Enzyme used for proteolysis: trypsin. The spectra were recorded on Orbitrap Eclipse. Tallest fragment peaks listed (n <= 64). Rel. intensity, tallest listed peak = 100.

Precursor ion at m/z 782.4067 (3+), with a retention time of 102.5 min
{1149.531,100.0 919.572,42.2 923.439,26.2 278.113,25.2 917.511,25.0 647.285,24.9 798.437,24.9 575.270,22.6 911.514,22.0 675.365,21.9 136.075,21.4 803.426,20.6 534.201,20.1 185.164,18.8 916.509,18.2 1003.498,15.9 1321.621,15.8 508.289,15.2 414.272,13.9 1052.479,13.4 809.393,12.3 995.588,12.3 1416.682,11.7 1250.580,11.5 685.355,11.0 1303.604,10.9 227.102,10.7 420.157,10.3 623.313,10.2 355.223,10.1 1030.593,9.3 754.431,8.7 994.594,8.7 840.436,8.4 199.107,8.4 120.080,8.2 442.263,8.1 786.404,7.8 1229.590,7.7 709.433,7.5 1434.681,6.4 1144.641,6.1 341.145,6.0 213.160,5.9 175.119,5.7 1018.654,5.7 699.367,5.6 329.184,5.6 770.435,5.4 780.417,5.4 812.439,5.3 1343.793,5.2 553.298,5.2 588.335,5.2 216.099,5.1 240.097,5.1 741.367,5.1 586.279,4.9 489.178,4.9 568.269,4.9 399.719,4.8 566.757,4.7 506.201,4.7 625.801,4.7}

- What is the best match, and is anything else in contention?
  LVEQSQLILATPENWDFVSR
Confidence: 99%

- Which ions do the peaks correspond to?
  120.080 = imm(F), 175.119 = y1, 185.164 = a2, 199.107 = internal TP, 213.160 = b2, 216.099 = internal QS, 227.102 = internal PE, 329.184 = internal SQL, 341.145 = internal PEN, 442.263 = internal SQLI, 508.289 = y4, 566.757 = y9-NH3++, 575.270 = y9++, 623.313 = y5, 625.801 = y10++, 685.355 = b6, 780.417 = b7-H2O, 798.437 = b7, 809.393 = y6, 911.514 = b8, 923.439 = y7, 1052.479 = y8, 1149.531 = y9, 1250.580 = y10, 1303.604 = y11-H2O, 1321.621 = y11, 1416.682 = y12-H2O